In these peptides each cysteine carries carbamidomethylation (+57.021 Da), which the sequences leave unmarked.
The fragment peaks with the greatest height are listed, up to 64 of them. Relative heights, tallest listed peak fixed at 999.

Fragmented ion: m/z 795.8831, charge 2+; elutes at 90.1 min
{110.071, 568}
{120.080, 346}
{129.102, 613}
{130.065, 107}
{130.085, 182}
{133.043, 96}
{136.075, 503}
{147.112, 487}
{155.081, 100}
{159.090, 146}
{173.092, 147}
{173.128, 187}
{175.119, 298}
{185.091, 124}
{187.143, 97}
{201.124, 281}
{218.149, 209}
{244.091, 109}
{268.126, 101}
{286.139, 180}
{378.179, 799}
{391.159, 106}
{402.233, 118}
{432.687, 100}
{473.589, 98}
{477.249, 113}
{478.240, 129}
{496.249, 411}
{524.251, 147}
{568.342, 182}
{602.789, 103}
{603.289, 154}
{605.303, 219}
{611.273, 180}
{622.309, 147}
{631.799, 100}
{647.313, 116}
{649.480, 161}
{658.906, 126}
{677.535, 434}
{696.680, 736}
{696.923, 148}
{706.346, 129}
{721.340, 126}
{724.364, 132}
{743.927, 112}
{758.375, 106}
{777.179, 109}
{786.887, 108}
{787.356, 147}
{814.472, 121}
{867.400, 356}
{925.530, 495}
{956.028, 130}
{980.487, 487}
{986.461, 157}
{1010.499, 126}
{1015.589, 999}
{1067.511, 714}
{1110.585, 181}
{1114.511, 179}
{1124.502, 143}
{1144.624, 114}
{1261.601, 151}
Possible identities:
#1 DTLGHSLFDQVCAK | 99%
Theoretical neutral mass: 1589.7508 Da
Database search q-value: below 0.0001
Protein: FERM domain-containing protein (MEDL_69040, A0A8S3VI75)
Position in protein: 35-48
Protein's organism: Mytilus edulis
Precursor neutral mass: 1589.752 Da
Stretches of unproven order: D1-L3, F8-D9
Peaks accounted for: 110.071: Imm-H, 120.080: Imm-F, 129.102: y1-H2O, 130.085: y1-NH3, 133.043: Imm-C(cam), 147.112: y1, 201.124: y2-NH3, 218.149: y2, 244.091: DQ internal, 378.179: y3, 391.159: FDQ internal, 477.249: y4, 496.249: a5, 524.251: b5, 602.789: y10²⁺, 605.303: y5, 611.273: b6, 622.309: y11-H2O²⁺, 706.346: b7-H2O, 724.364: b7, 786.887: parent-H2O²⁺, 787.356: parent-NH3²⁺, 867.400: y7, 980.487: y8, 986.461: b9, 1067.511: y9, 1114.511: b10, 1261.601: y11

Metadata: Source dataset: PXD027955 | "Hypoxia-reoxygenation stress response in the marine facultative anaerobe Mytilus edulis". Species of origin: Mytilus edulis. Conditions of this sample: material: digestive gland mitochondria; extract: phosphoprotein enrichment; treatment: normoxic control. Protein cleavage by trypsin. Instrument of acquisition: Q Exactive.